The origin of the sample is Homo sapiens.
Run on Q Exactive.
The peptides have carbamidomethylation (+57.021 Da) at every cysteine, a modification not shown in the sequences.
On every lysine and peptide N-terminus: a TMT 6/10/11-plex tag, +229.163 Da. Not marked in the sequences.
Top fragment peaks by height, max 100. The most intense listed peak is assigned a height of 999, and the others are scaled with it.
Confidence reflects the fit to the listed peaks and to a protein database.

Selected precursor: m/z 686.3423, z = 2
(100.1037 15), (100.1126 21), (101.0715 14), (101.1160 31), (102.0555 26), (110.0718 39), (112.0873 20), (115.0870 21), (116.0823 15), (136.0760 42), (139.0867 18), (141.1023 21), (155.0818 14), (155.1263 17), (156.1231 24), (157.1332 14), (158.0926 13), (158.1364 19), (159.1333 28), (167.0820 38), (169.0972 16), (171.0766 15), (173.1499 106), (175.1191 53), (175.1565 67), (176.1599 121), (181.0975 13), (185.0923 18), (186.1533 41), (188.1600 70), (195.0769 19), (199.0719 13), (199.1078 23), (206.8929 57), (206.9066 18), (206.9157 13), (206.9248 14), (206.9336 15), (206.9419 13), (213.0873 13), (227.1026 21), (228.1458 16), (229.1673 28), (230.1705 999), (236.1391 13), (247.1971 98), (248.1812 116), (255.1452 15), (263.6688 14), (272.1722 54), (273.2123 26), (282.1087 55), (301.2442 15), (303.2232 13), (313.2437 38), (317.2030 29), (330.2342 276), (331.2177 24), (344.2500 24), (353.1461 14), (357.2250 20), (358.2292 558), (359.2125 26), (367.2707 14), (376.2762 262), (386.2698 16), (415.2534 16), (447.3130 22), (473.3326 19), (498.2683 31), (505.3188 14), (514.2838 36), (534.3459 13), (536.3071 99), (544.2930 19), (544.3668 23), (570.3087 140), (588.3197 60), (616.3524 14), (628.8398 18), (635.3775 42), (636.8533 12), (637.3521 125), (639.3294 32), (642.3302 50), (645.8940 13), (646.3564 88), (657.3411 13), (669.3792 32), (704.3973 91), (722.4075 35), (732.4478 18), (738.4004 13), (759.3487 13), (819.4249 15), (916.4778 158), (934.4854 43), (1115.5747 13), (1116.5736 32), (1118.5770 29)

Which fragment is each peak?
376.2762 y1+ +K, 536.3071 y2+ +C, 635.3775 y3+ +V, 358.2292 b1+ +Q, 570.3087 b3+ +PD, 704.3973 y4-H3PO4+, 819.4249 y5-H3PO4+, 916.4778 y6-H3PO4+, 639.3294 b4-H3PO4+, 738.4004 b5-H3PO4+, 330.2342 a1+, 637.3521 prec-H3PO4++, 101.0715 Q immonium, 230.1705 intact tag

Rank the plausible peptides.
QPDS(+79.97)VCK (prob. 99%)

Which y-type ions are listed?
y1, y2 and y3.